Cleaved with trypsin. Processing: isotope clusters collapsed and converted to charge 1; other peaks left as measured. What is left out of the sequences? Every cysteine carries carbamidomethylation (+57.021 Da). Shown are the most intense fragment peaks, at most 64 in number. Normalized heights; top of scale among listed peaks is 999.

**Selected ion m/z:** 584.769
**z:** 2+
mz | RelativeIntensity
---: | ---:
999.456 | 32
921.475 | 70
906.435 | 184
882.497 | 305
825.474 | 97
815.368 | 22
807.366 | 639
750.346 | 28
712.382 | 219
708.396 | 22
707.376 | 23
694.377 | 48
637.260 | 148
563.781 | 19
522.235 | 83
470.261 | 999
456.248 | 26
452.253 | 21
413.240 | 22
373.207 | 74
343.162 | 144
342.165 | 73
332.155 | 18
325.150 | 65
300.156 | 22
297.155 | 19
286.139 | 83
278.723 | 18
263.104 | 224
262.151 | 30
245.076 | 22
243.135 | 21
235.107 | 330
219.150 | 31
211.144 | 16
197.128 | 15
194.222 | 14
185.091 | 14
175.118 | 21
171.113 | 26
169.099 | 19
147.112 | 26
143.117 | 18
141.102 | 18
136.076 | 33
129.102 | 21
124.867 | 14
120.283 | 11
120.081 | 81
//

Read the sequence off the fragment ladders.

Precursor at m/z 584.769 and 2+, hence neutral mass 1167.523 Da.

y ladder, starting at 19.018 for water plus a proton, read from the C-terminus:
y1 175.118: +156.100 = R
y2 262.151: +87.033 = S
y4 522.235: +260.084 = a gap, perhaps E + M
y5 637.260: +115.025 = D
y6 750.346: +113.086 = L/I
y7 807.366: +57.020 = G
y8 906.435: +99.069 = V
Intact peptide (MH+) less the final y ion: 262.10 = a gap, perhaps D + F, or M + M

Combined: <gap 262.10>VGLD<gap 260.084>SR. These steps give only the mass of each gap. L is written for L/I.

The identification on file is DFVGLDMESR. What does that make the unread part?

262.10 = DF (calculated 262.095)
260.084 = ME (calculated 260.083)
Total: 1167.523 Da calculated, 1167.523 Da from the precursor.

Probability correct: 0.99
Identified fragments: y1 (175.118); y2 (262.151); y4 (522.235); y5 (637.260); y6 (750.346); y7 (807.366); y8 (906.435); b2 (263.104); a2 (235.107); int(GLD) (286.139); immonium F (120.081)